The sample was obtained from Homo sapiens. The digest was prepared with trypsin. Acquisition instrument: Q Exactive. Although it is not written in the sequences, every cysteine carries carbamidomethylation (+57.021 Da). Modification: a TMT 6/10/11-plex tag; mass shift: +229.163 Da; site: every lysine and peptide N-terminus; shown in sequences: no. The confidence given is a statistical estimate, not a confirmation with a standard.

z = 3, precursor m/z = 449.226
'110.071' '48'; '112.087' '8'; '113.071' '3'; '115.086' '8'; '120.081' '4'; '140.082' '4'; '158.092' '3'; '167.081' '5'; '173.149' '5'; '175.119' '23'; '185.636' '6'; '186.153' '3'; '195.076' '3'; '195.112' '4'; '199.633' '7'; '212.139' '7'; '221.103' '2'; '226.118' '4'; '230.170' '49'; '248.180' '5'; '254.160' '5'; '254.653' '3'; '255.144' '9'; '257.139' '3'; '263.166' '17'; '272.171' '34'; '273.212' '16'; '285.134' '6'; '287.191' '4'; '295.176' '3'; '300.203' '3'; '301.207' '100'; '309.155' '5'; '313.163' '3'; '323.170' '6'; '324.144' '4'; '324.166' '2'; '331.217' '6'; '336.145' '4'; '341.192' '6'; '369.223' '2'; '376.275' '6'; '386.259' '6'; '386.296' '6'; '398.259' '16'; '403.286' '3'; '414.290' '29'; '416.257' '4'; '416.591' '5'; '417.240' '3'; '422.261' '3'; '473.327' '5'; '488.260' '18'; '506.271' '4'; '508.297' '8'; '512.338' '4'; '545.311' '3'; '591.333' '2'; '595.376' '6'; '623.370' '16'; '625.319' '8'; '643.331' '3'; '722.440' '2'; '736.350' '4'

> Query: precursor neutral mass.
In daltons, 1344.656, from (m/z − 1.00728) × 3.

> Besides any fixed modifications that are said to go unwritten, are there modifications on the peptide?
Yep: phosphorylation on S7.

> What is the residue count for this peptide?
9 amino acid residues.

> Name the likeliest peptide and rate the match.
APPQHFS(+79.97)PR (99%)

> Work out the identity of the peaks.
110.071 imm(H); 112.087 imm(R-17); 120.081 imm(F); 158.092 y(1)-17; 175.119 y(1); 195.112 internal-PP; 226.118 internal-PQ; 230.170 tag ion; 254.160 y(2)-18; 255.144 y(2)-17; 257.139 internal-HF-28; 272.171 y(2); 273.212 a(1); 285.134 internal-HF; 301.207 b(1); 313.163 y(5)-98^2; 323.170 internal-PPQ; 341.192 y(3)-98; 398.259 b(2); 488.260 y(4)-98; 595.376 a(4); 623.370 b(4); 625.319 y(5)-98

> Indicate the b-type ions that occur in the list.
b1, b2 and b4.

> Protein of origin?
Ubiquitin carboxyl-terminal hydrolase 36 (USP36, Q9P275), residues 540 to 548.

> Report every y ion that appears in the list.
y1 and y2.

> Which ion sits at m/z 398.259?
The peak at m/z 398.259 is b(2): the first 2 residues (AP), charge 1+.